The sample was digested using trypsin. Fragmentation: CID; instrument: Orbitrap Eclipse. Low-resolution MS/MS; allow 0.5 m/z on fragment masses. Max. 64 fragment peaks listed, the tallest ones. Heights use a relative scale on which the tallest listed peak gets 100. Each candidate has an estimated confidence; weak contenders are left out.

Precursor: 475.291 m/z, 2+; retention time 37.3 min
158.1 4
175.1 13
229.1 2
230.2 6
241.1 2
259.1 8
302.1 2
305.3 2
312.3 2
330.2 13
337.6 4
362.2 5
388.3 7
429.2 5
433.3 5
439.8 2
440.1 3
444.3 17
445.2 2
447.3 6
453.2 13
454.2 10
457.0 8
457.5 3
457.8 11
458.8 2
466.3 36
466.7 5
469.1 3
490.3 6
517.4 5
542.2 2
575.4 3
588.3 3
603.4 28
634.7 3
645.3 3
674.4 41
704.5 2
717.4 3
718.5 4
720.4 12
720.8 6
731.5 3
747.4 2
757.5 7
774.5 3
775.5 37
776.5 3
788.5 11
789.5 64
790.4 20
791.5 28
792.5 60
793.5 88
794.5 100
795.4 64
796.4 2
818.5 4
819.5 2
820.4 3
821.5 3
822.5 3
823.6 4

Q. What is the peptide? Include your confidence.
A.
- (tmtpro)-GAGIATR | secure, 98%

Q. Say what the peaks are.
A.
- 158.1: y(1)-NH3
- 175.1: y(1)
- 259.1: y(5)^2+ or y(2)-NH3
- 330.2: y(3)-NH3
- 362.2: b(1)
- 433.3: b(2)
- 466.3: precursor-H2O^2+
- 490.3: b(3)
- 575.4: a(4)
- 588.3: y(6)
- 603.4: b(4)
- 674.4: b(5)
- 757.5: b(6)-H2O
- 775.5: b(6)
- 776.5: b(6) M+1

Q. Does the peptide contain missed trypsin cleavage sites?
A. None were missed.

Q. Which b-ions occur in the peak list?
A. b1, b2, b3, b4, b5 and b6.

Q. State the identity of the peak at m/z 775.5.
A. The annotation at m/z 775.5 is b(6), which stands for the first 6 residues (GAGIAT), charge 1+.